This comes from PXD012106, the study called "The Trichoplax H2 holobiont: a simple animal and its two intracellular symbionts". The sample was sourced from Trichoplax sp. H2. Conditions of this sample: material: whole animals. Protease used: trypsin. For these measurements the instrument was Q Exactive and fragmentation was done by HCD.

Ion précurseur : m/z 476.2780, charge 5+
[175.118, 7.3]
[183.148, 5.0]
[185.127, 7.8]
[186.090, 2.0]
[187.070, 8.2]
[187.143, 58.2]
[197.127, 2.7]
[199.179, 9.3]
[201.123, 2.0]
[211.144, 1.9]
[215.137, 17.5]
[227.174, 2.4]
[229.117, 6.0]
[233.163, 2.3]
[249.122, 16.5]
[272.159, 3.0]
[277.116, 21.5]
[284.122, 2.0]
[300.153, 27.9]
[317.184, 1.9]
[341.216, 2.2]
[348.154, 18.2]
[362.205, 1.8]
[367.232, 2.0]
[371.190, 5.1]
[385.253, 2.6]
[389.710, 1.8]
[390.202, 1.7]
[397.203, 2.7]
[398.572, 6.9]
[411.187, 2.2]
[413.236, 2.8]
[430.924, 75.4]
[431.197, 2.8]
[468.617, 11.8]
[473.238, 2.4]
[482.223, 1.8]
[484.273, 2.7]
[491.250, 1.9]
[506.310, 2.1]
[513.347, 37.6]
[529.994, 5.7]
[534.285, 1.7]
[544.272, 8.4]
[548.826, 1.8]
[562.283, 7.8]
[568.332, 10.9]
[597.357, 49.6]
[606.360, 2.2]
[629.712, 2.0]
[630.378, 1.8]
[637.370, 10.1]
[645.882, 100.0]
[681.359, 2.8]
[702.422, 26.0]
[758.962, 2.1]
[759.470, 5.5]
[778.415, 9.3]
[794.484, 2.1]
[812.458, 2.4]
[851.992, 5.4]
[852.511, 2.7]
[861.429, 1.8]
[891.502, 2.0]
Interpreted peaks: 175.118 -> y1 | 183.148 -> internal-LP-CO | 185.127 -> internal-AL | 187.070 -> internal-DA | 187.143 -> a2 | 197.127 -> b2-H2O | 199.179 -> internal-IL-CO | 201.123 -> internal-LD-CO | 211.144 -> internal-LP | 215.137 -> b2 | 227.174 -> internal-IL | 229.117 -> internal-LD | 249.122 -> internal-FE-CO | 277.116 -> internal-FE | 300.153 -> internal-ALD | 348.154 -> internal-FEA | 362.205 -> b3 | 371.190 -> internal-ALDA | 385.253 -> y3 | 390.202 -> internal-LFE | 398.572 -> y10+++ | 413.236 -> internal-LDAI | 430.924 -> y11+++ | 468.617 -> y12+++ | 473.238 -> b4-H2O | 491.250 -> b4 | 506.310 -> y13+++ | 513.347 -> y4 | 529.994 -> y14+++ | 534.285 -> a5 | 544.272 -> b5-H2O | 548.826 -> y9++ | 562.283 -> b5 | 568.332 -> y15+++ | 597.357 -> y10++ | 629.712 -> y17+++ | 637.370 -> y11-NH3++ | 645.882 -> y11++ | 681.359 -> internal-PKRPSD | 702.422 -> y12++ | 758.962 -> y13++ | 794.484 -> y14++ | 812.458 -> y7 | 851.992 -> y15++ | 861.429 -> b8
Leading candidate: TLFEALDAILPPKRPSDKPLR, 99%
Mods: none; Calculated mass: 2376.3529 Da; Precursor mass error: +0.3 ppm; Cleavages seen: 15 of 20; Neutral mass: 2376.354 Da; Residues the ladder does not order: T1-L2, K13-R14, P15-D17, P19-L20